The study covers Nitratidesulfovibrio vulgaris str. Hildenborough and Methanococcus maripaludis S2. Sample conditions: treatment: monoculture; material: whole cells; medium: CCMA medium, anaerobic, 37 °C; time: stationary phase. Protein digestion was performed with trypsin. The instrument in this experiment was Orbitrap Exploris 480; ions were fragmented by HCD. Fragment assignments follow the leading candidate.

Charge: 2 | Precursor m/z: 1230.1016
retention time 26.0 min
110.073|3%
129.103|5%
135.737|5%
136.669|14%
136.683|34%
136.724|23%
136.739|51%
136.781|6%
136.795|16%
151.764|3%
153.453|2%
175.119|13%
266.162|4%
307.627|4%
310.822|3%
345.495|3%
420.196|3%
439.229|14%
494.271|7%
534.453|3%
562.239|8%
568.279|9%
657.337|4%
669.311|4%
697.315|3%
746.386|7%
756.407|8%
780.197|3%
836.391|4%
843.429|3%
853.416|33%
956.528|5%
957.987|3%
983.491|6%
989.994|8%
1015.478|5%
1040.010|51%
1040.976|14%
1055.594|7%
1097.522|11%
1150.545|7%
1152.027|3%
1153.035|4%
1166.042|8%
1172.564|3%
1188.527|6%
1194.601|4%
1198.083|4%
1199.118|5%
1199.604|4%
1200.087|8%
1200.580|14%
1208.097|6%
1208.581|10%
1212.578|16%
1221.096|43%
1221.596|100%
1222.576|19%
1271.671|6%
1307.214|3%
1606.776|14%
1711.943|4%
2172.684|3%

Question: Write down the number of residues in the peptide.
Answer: It contains 20 residues.

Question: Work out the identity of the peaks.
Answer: 110.073 (H immonium); 175.119 (y1); 266.162 (b2); 439.229 (y3); 494.271 (b4); 568.279 (y4); 657.337 (b5); 697.315 (y5); 746.386 (b13++); 756.407 (b6); 836.391 (y6-NH3); 843.429 (b7); 853.416 (y6); 956.528 (b8); 1040.010 (y17++); 1055.594 (b9); 1097.522 (y18++); 1166.042 (y19++); 1188.527 (y9); 1221.096 (p-H2O++); 1221.596 (p-NH3++); 1271.671 (b11); 1606.776 (b14)

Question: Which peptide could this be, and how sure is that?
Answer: KHDIYVSLVSEYGDREEYTR
Match confidence: 0.99

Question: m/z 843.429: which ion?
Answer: m/z 843.429 is identified as b7, representing the first 7 residues (KHDIYVS), charge 1+.

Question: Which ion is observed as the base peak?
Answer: The signal at m/z 1221.596 is annotated p-NH3++: the whole peptide after loss of ammonia.

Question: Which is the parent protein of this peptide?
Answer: RNA 2'-O-methyl modification protein (NOP5/NOP56) (MMP0596, Q6LZM8, Methanococcus maripaludis), residues 168 to 187.

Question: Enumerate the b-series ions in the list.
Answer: b2, b4, b5, b6, b7, b8, b9, b11, b13 and b14.